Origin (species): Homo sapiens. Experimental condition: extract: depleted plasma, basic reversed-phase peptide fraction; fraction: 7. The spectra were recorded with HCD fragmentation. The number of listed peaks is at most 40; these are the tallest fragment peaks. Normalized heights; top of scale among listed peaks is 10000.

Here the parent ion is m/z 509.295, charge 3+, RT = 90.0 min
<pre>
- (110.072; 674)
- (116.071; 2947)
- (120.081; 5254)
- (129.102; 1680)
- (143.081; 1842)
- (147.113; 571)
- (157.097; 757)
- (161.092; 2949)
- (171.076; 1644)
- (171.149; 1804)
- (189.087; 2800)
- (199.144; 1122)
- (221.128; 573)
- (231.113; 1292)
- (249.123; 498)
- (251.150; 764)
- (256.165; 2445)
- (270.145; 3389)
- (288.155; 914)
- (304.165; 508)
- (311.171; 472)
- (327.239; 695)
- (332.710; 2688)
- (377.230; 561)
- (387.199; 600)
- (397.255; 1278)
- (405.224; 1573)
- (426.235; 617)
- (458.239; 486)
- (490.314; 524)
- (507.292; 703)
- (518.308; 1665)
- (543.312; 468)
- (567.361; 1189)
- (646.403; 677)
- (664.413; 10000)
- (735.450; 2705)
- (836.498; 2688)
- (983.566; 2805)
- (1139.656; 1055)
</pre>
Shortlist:
  STVVGVFTAPGLHLK - confident, 99%
Mods: none | Formula: C71H116N18O19 | Theoretical neutral mass: 1524.8664 Da | Source protein: Angiotensinogen (AGT, P01019) | Organism: Homo sapiens | Residues the ladder does not order: S1-T2, G5-V6, G11-L12, H13-L14
Annotation: 110.072 -> immonium H, 120.081 -> immonium F, 129.102 -> y1-H2O, 147.113 -> y1, 157.097 -> internal-VG, 161.092 -> a2, 171.076 -> b2-H2O, 171.149 -> internal-VV-CO, 189.087 -> b2, 199.144 -> internal-VV, 221.128 -> internal-FT-CO, 231.113 -> internal-FT-H2O, 249.123 -> internal-FT, 251.150 -> internal-LH, 256.165 -> internal-VVG, 270.145 -> b3-H2O, 288.155 -> b3, 304.165 -> internal-GVF, 332.710 -> y6^2, 397.255 -> y3, 405.224 -> internal-PGLH, 426.235 -> b5-H2O, 518.308 -> internal-PGLHL, 543.312 -> b6, 567.361 -> y5, 664.413 -> y6, 735.450 -> y7, 836.498 -> y8, 983.566 -> y9, 1139.656 -> y11